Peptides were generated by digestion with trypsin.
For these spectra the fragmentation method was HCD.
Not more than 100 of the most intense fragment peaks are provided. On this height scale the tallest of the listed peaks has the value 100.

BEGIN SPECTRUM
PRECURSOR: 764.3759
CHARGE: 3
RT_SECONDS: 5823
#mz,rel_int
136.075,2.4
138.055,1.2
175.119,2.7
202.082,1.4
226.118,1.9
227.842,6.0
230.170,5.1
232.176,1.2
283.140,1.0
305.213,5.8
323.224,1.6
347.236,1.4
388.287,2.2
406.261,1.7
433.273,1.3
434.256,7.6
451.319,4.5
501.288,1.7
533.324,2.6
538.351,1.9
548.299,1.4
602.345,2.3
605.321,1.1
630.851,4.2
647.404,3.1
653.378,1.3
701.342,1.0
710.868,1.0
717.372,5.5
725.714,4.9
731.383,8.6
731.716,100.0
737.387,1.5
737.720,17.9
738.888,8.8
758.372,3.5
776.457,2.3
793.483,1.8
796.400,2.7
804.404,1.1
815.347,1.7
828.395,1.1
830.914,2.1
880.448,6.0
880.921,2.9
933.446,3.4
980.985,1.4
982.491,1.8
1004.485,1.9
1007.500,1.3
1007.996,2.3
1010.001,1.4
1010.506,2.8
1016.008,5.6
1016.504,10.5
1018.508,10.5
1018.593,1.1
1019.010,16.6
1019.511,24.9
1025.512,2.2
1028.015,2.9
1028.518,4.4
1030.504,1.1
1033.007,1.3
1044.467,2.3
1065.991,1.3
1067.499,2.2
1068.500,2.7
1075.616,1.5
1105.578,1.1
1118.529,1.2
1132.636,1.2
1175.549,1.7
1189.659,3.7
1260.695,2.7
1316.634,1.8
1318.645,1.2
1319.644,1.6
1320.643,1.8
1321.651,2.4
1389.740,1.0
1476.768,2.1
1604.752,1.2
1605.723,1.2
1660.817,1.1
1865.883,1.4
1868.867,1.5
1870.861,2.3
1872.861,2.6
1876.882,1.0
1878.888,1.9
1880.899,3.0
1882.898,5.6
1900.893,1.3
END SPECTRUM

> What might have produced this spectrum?
(+304.21)-EVS(+79.97)DSEAGGGPQGERK(+304.21)
How sure: almost certain, 99%

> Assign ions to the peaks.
{"731.716": "p-H3PO4+++", "738.888": "y12++", "434.256": "b1", "880.448": "y15-H3PO4++", "305.213": "cleaved tag", "717.372": "b4-H3PO4", "451.319": "y1", "630.851": "y10++", "1189.659": "y9", "758.372": "p-H2O+++", "933.446": "b6-H3PO4", "796.400": "y13++", "1260.695": "y10", "533.324": "b2", "776.457": "y4-NH3", "602.345": "b3-H3PO4", "830.914": "y14-H3PO4++", "1476.768": "y12", "226.118": "PQ internal", "1004.485": "b7-H3PO4", "793.483": "y4", "815.347": "b4", "406.261": "a1", "501.288": "y6-NH3++", "1175.549": "b10-H3PO4", "1075.616": "y7", "1132.636": "y8", "1118.529": "b9-H3PO4", "804.404": "b5-H3PO4", "1660.817": "y14-H3PO4", "1018.593": "y6", "1389.740": "y11", "283.140": "GPQ internal"}

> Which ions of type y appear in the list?
y1, y4, y6, y7, y8, y9, y10, y11, y12 and y13.